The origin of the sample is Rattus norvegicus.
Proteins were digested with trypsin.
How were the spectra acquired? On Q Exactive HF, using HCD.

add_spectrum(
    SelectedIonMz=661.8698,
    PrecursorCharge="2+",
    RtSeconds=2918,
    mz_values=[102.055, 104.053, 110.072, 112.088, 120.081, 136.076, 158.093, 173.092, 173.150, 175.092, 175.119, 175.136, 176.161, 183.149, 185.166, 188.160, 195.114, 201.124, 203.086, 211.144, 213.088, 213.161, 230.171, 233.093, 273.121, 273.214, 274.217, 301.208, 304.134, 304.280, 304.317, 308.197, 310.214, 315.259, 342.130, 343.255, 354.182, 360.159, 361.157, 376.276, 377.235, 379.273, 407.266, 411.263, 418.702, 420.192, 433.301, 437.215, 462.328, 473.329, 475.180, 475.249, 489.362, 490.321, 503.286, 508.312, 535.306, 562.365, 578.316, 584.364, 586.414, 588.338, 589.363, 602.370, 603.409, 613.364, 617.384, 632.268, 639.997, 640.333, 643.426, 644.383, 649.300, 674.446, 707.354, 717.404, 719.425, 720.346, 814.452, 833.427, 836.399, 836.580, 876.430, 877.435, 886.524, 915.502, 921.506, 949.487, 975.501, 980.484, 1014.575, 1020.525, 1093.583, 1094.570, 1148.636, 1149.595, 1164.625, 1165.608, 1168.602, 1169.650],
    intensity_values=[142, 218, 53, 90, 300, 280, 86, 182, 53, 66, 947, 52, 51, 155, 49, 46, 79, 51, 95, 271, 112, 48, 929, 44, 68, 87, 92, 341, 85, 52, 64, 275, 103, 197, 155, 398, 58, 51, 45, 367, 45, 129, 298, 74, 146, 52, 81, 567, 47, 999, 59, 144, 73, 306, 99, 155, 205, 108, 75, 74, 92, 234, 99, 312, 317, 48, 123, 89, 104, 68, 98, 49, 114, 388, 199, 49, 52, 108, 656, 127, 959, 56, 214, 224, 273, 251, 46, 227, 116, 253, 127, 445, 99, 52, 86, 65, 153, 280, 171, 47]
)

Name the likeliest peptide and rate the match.
[TMT6plex]-LFLAPDFDR (confident, 98%)

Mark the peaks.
{"y1": 175.119, "whole tag": 230.171, "y3": 437.215, "b1": 343.255, "b4": 674.446, "b3": 603.409, "b2": 490.321, "imm(F)": 120.081, "b6": 886.524, "y8": 980.484, "a1": 315.259, "y5": 649.300, "imm(R-NH3)": 112.088, "y5-NH3": 632.268, "y1-NH3": 158.093, "y2-NH3": 273.121, "PDFD internal": 475.180, "y3-NH3": 420.192, "a2": 462.328}

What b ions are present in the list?
b1, b2, b3, b4 and b6.